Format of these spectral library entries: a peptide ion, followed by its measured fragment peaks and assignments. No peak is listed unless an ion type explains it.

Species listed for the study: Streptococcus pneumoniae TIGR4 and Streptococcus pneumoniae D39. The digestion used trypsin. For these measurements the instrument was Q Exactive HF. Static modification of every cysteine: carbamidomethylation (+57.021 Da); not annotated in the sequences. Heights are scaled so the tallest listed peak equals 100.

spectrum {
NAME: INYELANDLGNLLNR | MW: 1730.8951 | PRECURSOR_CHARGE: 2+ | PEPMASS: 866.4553
136.076; 29 "immonium Y"
228.135; 83 "b2+"
278.112; 24 "internal NY"
293.111; 33 "internal YE"
407.152; 21 "internal NYE"
520.234; 21 "b4+"
686.387; 52 "y6+"
799.479; 65 "y7+"
914.504; 32 "y8+"
1028.545; 45 "y9+"
1099.582; 100 "y10+"
1212.652; 63 "y11+"
}
Estimated probability: 99%